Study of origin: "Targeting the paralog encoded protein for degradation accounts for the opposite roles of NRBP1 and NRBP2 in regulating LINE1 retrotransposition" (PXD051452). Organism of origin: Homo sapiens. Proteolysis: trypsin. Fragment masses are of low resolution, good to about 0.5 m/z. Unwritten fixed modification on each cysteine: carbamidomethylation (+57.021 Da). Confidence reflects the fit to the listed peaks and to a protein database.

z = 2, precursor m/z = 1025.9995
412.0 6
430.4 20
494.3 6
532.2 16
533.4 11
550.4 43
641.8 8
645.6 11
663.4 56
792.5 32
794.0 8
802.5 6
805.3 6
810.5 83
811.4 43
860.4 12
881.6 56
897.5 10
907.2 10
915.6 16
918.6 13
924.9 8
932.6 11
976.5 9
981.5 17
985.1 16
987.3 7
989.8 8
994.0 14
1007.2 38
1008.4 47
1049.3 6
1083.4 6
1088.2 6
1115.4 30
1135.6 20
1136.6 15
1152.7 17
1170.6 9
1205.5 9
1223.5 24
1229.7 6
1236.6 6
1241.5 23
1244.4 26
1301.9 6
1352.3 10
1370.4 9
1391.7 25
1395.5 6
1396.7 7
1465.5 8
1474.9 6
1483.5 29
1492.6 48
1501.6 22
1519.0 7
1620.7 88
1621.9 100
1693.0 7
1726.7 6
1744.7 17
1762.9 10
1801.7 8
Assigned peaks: 550.4 (y5); 663.4 (y6 +L); 810.5 (y7 +F); 881.6 (y8 +A); 1115.4 (y10 +SF); 1244.4 (y11 +E); 1391.7 (y12 +M[Oxidation]); 1492.6 (y13 +T); 1693.0 (y15 +SL); 1170.6 (b11); 1241.5 (b12 +A); 1501.6 (b14 +FL); 1762.9 (b16 +W[Trp->Kynurenin]A); 532.2 (y5-H2O); 792.5 (y7-H2O); 918.6 (b9-H2O); 1152.7 (b11-H2O); 1223.5 (b12-H2O); 1483.5 (b14-H2O); 1744.7 (b16-H2O); 1801.7 (b17-H2O); 811.4 (y7+i)
Call: LSASSLTM[Oxidation]ESFAFLW[Trp->Kynurenin]AGGR - probable
Chemical formula: C91H139N23O29S
Monoisotopic mass: 2049.9830 Da
Error: +0.7 ppm
Matched intensity: 50%
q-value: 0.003
Protein: Heterogeneous nuclear ribonucleoprotein U (HNRNPU, Q00839)
Protein positions: 306-324
Taxon: Homo sapiens
Order not fixed by the main ion series: L1-S4, S5-L6, S10-F11, W15-A16, G17-R19